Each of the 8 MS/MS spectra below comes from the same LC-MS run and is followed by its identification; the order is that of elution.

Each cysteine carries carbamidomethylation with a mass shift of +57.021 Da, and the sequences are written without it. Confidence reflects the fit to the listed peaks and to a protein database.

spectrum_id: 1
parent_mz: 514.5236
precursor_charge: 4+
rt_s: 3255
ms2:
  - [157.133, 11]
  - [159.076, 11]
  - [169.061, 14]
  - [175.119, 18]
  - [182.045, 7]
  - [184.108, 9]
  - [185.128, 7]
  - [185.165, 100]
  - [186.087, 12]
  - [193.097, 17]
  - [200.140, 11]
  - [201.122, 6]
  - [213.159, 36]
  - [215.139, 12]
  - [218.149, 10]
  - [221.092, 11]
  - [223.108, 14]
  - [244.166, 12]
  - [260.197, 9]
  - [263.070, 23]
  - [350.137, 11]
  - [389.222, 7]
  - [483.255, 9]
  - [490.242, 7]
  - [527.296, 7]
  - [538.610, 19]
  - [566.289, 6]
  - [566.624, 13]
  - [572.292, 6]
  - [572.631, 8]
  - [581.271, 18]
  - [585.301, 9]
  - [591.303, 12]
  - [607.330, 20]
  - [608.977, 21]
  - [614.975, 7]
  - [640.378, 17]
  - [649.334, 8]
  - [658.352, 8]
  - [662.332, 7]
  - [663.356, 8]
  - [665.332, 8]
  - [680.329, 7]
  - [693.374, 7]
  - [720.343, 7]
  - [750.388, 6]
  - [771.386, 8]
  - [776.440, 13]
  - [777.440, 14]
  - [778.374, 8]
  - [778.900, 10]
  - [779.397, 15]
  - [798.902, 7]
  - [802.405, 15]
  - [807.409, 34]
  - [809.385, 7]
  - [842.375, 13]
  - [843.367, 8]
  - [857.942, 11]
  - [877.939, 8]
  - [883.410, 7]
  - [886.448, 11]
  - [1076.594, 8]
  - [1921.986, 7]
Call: VIAGTGGNATHEAVHLTAHAK 99%
Mods: none | Species: Aquifex aeolicus | Residues whose order the peaks leave open: V1-I2, A9-T10, E12-V14, T17-H19, A20-K21
Assignments: internal IA-CO (157.13); internal GT (159.08); internal IA (185.13); a_2 (185.17); internal NA (186.09); y_2-H2O (200.14); y_2-NH3 (201.12); b_2 (213.16); internal LT (215.14); y_2 (218.15); y_7(2+) (389.22); b_11(2+) (490.24); y_5 (527.30); y_16(3+) (538.61); y_17(3+) (572.29); y_17(3+) isotope (572.63); y_18(3+) (591.30); y_11(2+) (607.33); y_19(3+) (614.98); y_6 (640.38); y_12-NH3(2+) (649.33); y_13(2+) (693.37); y_14(2+) (750.39); y_7 (777.44); y_15(2+) (778.90); y_15(2+) isotope (779.40); y_16-NH3(2+) (798.90); y_16(2+) (807.41); y_17(2+) (857.94); y_18-NH3(2+) (877.94); y_18(2+) (886.45); y_10 (1076.59)

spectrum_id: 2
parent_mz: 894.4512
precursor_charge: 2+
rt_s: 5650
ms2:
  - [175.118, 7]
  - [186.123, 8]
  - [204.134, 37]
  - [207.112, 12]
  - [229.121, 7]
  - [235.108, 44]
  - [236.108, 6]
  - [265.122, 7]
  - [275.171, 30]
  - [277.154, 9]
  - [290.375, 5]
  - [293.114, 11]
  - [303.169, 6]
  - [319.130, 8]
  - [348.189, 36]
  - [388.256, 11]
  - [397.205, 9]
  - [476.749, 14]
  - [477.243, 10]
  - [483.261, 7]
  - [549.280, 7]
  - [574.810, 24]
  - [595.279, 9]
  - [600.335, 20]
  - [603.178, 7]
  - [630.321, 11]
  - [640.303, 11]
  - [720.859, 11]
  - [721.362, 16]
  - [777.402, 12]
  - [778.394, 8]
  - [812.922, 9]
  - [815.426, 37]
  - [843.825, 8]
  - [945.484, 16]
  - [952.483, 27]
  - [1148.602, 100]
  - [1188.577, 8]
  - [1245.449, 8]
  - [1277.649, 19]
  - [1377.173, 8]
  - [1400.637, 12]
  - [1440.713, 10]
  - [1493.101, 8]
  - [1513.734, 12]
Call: YALYEPVHGSAPDIAGK 99%
Mods: none | Species: Aquifex aeolicus | Residues whose order the peaks leave open: P6-V7, G9-A11, P12-D13, G16-K17
Assignments: y_2-H2O (186.12); y_2 (204.13); a_2 (207.11); b_2 (235.11); y_3 (275.17); internal LY (277.15); internal YE (293.11); b_3 (348.19); y_4 (388.26); y_10(2+) (476.75); internal PVHGSA (549.28); y_12(2+) (574.81); y_6 (600.34); y_13-H2O(2+) (630.32); b_5 (640.30); y_14(2+) (720.86); y_14(2+) isotope (721.36); y_15(2+) (777.40); y_16(2+) (812.92); y_9 (815.43); y_10 (952.48); y_12 (1148.60); b_11 (1188.58); y_13 (1277.65); b_13 (1400.64); y_14 (1440.71); b_14 (1513.73)

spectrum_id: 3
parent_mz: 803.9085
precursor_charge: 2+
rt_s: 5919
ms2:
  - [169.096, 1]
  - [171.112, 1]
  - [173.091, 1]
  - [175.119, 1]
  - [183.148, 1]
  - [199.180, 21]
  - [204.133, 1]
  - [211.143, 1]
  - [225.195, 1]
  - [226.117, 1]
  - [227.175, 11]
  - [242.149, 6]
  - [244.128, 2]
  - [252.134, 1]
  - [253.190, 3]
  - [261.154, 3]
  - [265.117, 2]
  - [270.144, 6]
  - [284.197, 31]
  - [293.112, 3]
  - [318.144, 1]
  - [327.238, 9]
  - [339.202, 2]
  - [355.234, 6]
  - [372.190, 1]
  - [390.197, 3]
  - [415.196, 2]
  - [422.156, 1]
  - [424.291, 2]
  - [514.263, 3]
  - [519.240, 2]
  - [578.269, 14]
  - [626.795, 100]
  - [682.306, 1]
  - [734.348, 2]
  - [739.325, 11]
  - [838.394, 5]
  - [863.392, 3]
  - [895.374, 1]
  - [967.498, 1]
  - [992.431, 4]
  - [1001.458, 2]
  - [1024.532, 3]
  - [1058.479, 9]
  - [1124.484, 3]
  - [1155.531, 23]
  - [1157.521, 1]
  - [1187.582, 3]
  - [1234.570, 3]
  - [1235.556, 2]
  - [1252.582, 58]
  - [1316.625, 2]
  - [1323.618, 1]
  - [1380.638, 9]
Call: LIGAPPGYVGYEEGGK 99%
Mods: none | Species: Aquifex aeolicus | Residues whose order the peaks leave open: G15-K16
Assignments: internal AP (169.10); internal IG (171.11); a_2 (199.18); y_2 (204.13); internal GAP (226.12); b_2 (227.18); internal IGA (242.15); y_3-NH3 (244.13); internal PPG (252.13); y_3 (261.15); internal YE-CO (265.12); b_3 (284.20); internal YE (293.11); internal PGY (318.14); a_4 (327.24); internal IGAP (339.20); b_4 (355.23); y_4-H2O (372.19); y_4 (390.20); internal PPGY (415.20); internal YEE (422.16); internal PPGYV (514.26); y_5 (519.24); y_11(2+) (578.27); y_12(2+) (626.80); y_6 (682.31); y_7 (739.33); y_8 (838.39); y_9 (1001.46); y_10 (1058.48); y_11 (1155.53); y_12-H2O (1234.57); y_12-NH3 (1235.56); y_12 (1252.58); y_13 (1323.62); y_14 (1380.64)

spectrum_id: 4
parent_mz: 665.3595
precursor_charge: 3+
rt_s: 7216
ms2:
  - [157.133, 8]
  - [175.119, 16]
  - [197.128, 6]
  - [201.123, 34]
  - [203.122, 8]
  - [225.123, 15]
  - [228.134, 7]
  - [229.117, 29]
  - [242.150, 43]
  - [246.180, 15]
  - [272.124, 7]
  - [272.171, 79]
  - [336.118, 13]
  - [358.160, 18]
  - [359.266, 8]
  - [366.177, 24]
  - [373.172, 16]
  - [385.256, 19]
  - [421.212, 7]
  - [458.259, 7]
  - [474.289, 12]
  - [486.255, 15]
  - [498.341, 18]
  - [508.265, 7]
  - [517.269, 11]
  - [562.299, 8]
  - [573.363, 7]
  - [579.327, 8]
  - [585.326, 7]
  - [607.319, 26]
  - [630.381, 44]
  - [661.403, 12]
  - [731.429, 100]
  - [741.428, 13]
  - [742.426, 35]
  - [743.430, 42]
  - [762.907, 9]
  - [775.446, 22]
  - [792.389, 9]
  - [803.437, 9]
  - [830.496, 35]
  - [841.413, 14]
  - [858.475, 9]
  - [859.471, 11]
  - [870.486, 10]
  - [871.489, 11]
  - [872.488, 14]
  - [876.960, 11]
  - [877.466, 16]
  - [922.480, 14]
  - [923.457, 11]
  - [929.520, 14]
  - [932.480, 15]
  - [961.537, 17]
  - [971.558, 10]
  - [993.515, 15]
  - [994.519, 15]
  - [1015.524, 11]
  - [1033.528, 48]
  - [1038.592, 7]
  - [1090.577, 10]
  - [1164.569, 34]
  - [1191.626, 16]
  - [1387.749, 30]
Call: IQVEHPVTEMVTGVDIVK 99%
Mods: none | Species: Aquifex aeolicus | Residues whose order the peaks leave open: I1-Q2, V3-E4, P6-V7, V17-K18
Assignments: internal PV (197.13); internal VT (201.12); b_2-NH3 (225.12); internal QV (228.13); internal VE (229.12); b_2 (242.15); y_2 (246.18); internal GVD (272.12); y_3 (359.27); internal VEH (366.18); internal TGVD (373.17); y_4 (474.29); b_9-H2O(2+) (508.27); b_9(2+) (517.27); y_5 (573.36); a_5 (579.33); b_5 (607.32); y_6 (630.38); y_7 (731.43); y_14(2+) (762.91); a_7 (775.45); b_7 (803.44); y_8 (830.50); y_16(2+) (876.96); y_16(2+) isotope (877.47); y_17-NH3(2+) (932.48); y_9 (961.54); b_9-H2O (1015.52); b_9 (1033.53); y_10 (1090.58); b_10 (1164.57); y_11 (1191.63); y_13 (1387.75)

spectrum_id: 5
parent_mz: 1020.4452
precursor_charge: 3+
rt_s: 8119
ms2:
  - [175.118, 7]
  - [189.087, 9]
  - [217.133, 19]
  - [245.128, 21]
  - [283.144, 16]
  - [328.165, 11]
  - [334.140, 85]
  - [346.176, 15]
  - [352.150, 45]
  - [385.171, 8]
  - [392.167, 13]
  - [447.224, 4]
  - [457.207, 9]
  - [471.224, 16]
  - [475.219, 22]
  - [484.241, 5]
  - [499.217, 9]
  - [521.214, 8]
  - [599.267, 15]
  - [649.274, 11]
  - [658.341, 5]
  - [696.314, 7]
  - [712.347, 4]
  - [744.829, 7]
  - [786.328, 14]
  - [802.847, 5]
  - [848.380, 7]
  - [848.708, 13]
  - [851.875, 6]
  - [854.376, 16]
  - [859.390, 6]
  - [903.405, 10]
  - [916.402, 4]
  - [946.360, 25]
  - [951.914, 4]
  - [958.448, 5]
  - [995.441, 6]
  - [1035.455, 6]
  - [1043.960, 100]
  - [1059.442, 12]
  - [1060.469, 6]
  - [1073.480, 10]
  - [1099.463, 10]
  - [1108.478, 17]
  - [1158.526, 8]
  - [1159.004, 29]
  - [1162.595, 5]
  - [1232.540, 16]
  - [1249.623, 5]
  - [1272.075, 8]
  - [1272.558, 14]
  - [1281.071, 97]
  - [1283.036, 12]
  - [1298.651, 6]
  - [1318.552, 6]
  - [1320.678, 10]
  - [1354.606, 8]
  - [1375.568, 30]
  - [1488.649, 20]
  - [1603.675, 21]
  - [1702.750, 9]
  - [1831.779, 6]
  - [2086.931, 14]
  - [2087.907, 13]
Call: TSYFPFTEPSAEVDIGCVICHQEGCR 99%
Mods: only the fixed ones | Species: Aquifex aeolicus | Residues whose order the peaks leave open: T1-S2, G24-C25
Assignments: y_1 (175.12); b_2 (189.09); internal FP-CO (217.13); internal FP (245.13); internal PFT-H2O (328.17); b_3-H2O (334.14); internal PFT (346.18); b_3 (352.15); internal EPSA (385.17); y_3 (392.17); a_4 (471.22); internal PFTE (475.22); internal PSAEV (484.24); b_4 (499.22); y_4 (521.21); internal PSAEVD (599.27); y_5 (649.27); y_12(2+) (744.83); y_6 (786.33); y_14(2+) (851.88); y_23(3+) (903.41); y_15(2+) (916.40); y_7 (946.36); y_16(2+) (951.91); y_17(2+) (995.44); y_18-NH3(2+) (1035.46); y_18(2+) (1043.96); y_8 (1059.44); y_19-H2O(2+) (1099.46); y_19(2+) (1108.48); y_9 (1158.53); y_20(2+) (1159.00); y_21(2+) (1232.54); y_22-H2O(2+) (1272.08); y_22-NH3(2+) (1272.56); y_22(2+) (1281.07); y_10 (1318.55); y_23(2+) (1354.61); y_11 (1375.57); y_12 (1488.65); y_13 (1603.68); y_14 (1702.75); y_15 (1831.78); y_18 (2086.93)

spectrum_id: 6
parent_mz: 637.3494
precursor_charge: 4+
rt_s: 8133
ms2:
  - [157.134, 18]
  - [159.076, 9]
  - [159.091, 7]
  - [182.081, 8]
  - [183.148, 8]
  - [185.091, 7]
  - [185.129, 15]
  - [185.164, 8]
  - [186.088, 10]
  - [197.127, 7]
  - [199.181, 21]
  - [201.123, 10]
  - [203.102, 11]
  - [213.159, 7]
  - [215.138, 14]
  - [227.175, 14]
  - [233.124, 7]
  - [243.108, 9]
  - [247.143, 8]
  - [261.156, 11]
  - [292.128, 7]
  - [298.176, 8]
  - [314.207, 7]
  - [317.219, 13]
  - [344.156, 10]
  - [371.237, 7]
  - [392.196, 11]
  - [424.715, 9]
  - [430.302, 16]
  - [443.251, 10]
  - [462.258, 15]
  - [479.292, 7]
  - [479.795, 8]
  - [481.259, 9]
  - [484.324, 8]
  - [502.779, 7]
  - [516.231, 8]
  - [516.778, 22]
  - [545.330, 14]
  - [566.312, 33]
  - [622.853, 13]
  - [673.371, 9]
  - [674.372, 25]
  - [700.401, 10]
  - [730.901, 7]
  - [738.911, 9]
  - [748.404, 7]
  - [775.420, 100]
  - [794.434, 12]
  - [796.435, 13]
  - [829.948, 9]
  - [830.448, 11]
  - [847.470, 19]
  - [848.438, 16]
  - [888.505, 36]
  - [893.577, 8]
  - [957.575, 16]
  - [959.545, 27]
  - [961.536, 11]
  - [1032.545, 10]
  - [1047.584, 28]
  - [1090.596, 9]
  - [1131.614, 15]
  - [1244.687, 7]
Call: RKDYLGDIAVLTGGQAITEDLGIK 99%
Mods: none | Species: Aquifex aeolicus | Residues whose order the peaks leave open: R1-D7, G13-Q15, G22-K24
Assignments: internal IA-CO (157.13); internal TG (159.08); internal IA (185.13); internal VL-CO (185.16); internal GQ (186.09); internal LT-H2O (197.13); internal VL (213.16); internal LT (215.14); internal GGQ (243.11); internal VLT (314.21); y_3 (317.22); internal TGGQ (344.16); b_7(2+) (424.72); y_4 (430.30); b_8(2+) (481.26); b_9(2+) (516.78); y_5 (545.33); b_10(2+) (566.31); b_11(2+) (622.85); b_12(2+) (673.37); y_6 (674.37); y_7 (775.42); b_15(2+) (794.43); b_16(2+) (829.95); b_16(2+) isotope (830.45); y_8 (888.51); y_9 (959.55); b_9 (1032.55); b_10 (1131.61)

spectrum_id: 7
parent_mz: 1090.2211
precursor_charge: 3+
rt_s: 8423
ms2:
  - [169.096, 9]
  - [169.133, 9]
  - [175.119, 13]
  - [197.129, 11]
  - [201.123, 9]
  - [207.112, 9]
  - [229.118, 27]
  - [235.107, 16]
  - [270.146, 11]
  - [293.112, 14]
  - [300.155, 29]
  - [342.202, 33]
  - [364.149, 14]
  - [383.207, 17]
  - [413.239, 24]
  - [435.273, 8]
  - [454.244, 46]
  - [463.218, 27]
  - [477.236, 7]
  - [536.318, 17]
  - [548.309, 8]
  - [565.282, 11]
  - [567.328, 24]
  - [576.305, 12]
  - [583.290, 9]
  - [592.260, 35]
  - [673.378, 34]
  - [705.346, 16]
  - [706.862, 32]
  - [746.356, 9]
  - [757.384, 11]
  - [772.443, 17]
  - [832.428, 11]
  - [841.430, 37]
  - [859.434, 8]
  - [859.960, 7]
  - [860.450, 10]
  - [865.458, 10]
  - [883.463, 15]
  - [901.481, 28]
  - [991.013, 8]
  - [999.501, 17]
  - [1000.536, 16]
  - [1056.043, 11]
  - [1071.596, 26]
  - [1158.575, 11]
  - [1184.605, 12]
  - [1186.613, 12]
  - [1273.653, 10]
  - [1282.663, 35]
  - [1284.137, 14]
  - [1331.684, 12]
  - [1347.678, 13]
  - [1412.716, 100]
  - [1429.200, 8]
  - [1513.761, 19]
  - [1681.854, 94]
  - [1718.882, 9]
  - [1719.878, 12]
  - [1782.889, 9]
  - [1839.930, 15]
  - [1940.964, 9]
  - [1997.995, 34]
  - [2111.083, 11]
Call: IDIAYEPVWAIGTGTPATPEDAVEVHTFIR 99%
Mods: none | Species: Aquifex aeolicus | Residues whose order the peaks leave open: I1-D2, P7-V8, W9-A10, P16-A17, P19-E20, A22-E24, F28-I29
Assignments: internal PA (169.10); internal PV-CO (169.13); y_1 (175.12); internal PV (197.13); a_2 (201.12); internal AY-CO (207.11); b_2 (229.12); internal AY (235.11); internal TPA (270.15); internal YE (293.11); internal DIA (300.16); b_3 (342.20); internal AYE (364.15); internal PVW (383.21); b_4 (413.24); y_3 (435.27); internal PVWA (454.24); internal DIAY (463.22); internal IAYE (477.24); y_4 (536.32); a_5 (548.31); internal PVWAI (567.33); b_5 (576.31); y_5 (673.38); b_6 (705.35); y_12(2+) (706.86); y_13(2+) (757.38); y_6 (772.44); y_15-H2O(2+) (832.43); y_15(2+) (841.43); b_8-H2O (883.46); y_19(2+) (999.50); y_20(2+) (1056.04); y_9 (1071.60); b_10 (1158.58); y_22(2+) (1184.61); y_10 (1186.61); y_24-H2O(2+) (1273.65); y_24(2+) (1282.66); y_12 (1412.72); y_13 (1513.76); y_15 (1681.85); y_16 (1782.89); y_17 (1839.93); y_18 (1940.96); y_19 (1998.00); y_20 (2111.08)

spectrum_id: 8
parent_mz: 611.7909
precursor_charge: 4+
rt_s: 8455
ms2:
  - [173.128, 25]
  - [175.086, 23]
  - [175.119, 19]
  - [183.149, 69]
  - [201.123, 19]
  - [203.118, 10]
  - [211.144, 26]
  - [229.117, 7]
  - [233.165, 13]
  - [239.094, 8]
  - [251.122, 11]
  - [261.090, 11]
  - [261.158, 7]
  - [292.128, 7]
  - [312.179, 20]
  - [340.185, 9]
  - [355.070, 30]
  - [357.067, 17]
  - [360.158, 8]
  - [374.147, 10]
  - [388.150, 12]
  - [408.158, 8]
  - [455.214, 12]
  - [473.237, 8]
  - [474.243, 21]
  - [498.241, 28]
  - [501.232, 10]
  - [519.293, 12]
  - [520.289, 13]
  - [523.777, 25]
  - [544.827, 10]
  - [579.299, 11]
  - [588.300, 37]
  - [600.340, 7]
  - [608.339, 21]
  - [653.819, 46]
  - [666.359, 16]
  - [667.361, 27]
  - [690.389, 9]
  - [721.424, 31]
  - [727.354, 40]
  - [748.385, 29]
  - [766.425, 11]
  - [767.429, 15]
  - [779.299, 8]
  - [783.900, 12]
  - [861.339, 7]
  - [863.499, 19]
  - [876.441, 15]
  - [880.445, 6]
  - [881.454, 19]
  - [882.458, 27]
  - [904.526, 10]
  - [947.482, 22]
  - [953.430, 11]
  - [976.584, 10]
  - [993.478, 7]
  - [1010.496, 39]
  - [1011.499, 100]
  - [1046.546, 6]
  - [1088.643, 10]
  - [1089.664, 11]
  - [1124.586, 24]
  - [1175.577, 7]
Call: GNW[Oxidation]FEEVLFMEVAQHIGEHR 99%
Mods: oxidation on W3 | Species: Aquifex aeolicus | Residues whose order the peaks leave open: G1-W3, F4-E6, H15-I16, G17-E18
Assignments: y_1 (175.12); y_2 (312.18); internal MEV (360.16); b_3 (374.15); internal FME (408.16); y_8(2+) (474.24); y_4 (498.24); y_9(2+) (523.78); y_10-H2O(2+) (579.30); y_10(2+) (588.30); y_11(2+) (653.82); y_12(2+) (727.35); y_6 (748.39); b_6 (779.30); y_13(2+) (783.90); b_7-NH3 (861.34); y_7 (876.44); y_8 (947.48); y_9 (1046.55)

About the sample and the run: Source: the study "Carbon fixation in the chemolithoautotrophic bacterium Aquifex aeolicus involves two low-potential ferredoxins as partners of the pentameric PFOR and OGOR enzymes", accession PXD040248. The origin of the sample is Aquifex aeolicus. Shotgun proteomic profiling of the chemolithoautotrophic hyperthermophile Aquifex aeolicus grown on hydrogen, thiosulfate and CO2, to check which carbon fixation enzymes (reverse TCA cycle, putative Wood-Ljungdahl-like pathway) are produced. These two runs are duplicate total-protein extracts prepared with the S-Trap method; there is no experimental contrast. Sample details: strain: VF5; material: cells; medium: SME mineral medium with thiosulfate under H2/CO2; time: late exponential phase; extract: total protein extract (5% SDS), S-Trap digestion. The protease used was trypsin. MS instrument: Q Exactive | fragmentation: HCD.